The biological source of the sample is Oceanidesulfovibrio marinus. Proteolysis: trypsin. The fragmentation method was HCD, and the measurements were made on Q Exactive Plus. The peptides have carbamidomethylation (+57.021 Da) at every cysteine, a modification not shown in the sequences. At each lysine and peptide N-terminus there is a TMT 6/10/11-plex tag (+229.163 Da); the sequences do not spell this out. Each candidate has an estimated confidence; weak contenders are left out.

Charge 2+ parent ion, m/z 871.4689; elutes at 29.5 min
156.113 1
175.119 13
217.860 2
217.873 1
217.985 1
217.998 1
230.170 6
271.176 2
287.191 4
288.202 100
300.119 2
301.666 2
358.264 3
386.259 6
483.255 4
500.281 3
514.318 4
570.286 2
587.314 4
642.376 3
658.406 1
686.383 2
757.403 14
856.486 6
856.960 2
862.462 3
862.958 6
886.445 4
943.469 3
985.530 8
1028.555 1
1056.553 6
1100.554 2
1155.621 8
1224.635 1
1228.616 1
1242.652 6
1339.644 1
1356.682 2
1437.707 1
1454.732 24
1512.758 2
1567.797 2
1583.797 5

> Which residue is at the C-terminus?
Arginine [R].

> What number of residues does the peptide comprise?
Length: 14 residues.

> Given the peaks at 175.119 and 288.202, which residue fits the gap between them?
The gap amounts to 113.083; the matching residue is leucine or isoleucine (L/I) at residue mass 113.084.

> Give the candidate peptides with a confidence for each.
GVQQDEGLVSPDIR
Estimated probability: 99%

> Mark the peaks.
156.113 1 none
175.119 13 y1
217.860 2 none
217.873 1 none
217.985 1 none
217.998 1 none
230.170 6 tag ion
271.176 2 y2-NH3
287.191 4 b1
288.202 100 y2
300.119 2 SPD internal
301.666 2 none
358.264 3 a2
386.259 6 b2
483.255 4 y4-NH3
500.281 3 y4
514.318 4 b3
570.286 2 y5-NH3
587.314 4 y5
642.376 3 b4
658.406 1 none
686.383 2 y6
757.403 14 b5
856.486 6 y8
856.960 2 none
862.462 3 p-H2O++
862.958 6 p-NH3++
886.445 4 b6
943.469 3 b7
985.530 8 y9
1028.555 1 a8
1056.553 6 b8
1100.554 2 y10
1155.621 8 b9
1224.635 1 b10-H2O
1228.616 1 y11
1242.652 6 b10
1339.644 1 y12-NH3
1356.682 2 y12
1437.707 1 b12-NH3
1454.732 24 b12
1512.758 2 none
1567.797 2 none
1583.797 5 none

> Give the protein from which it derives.
UPF0597 protein DQK91_02560 (DQK91_02560, A0A6P1ZM22), residues 382 to 395 (not unique: other genes encoding it, 1).

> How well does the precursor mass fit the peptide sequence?
Theoretical m/z = 871.4677, thus error = +1.3 ppm.

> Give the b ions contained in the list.
b1, b2, b3, b4, b5, b6, b7, b8, b9, b10 and b12.